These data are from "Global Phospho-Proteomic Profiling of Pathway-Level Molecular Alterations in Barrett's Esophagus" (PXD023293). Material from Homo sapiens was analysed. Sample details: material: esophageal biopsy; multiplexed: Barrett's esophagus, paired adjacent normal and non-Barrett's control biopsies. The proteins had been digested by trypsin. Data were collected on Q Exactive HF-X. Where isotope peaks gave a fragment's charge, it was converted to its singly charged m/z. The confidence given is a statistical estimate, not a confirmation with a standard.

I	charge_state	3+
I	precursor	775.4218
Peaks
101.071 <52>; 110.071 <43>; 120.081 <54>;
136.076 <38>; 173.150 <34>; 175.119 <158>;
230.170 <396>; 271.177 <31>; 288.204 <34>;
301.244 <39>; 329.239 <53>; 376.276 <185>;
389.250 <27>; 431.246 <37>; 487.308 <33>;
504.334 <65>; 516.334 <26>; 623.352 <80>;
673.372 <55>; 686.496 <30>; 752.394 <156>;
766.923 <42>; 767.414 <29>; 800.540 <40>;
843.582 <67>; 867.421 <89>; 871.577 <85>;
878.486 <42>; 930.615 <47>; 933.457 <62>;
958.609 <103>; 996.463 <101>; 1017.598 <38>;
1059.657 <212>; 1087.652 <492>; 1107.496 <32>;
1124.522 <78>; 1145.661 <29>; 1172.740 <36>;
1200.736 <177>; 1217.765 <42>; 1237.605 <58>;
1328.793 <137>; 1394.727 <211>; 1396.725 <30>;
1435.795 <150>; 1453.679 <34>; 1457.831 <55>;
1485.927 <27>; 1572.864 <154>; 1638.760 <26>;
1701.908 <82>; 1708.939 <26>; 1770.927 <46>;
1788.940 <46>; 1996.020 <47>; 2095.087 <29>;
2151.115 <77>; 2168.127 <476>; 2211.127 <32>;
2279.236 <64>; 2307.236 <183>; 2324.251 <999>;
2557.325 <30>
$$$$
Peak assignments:
- 2324.251: prec
- 1087.652: b7
- 230.170: intact tag
- 1059.657: a7
- 1200.736: b8
- 175.119: y1
- 752.394: y6
- 1572.864: b11
- 1328.793: b9
- 958.609: b6
- 996.463: y8
- 867.421: y7
- 871.577: b5
- 1701.908: b12
- 623.352: y5
- 1124.522: y9
- 843.582: a5
- 1237.605: y10
- 1457.831: b10
- 120.081: Imm-F
- 329.239: b1
- 101.071: Imm-Q
- 930.615: a6
- 1996.020: y16
- 1788.940: b13
- 1770.927: b13-H2O
- 800.540: b4
- 301.244: a1
- 1172.740: a8
- 288.204: y2
- 1453.679: y12
- 1107.496: y9-NH3
- 271.177: y2-NH3
- 686.496: b2
- 389.250: y3
- 1638.760: y15
Matches:
- [TMT6plex]-VK[TMT6plex]GGASELQEDESFTLR (secure, 99%)
Modified residues: a TMT 6/10/11-plex tag on the N-terminus and a TMT 6/10/11-plex tag on K2; Molecular formula: C95[13C]8H168N24[15N]2O34; Theoretical neutral mass: 2323.2425 Da; Error: +0.4 ppm; Bonds covered: 15 of 16; From protein: LLGL scribble cell polarity complex component 2 (LLGL2, Q6P1M3); Position in protein: 104-120; Measured neutral mass: 2323.244 Da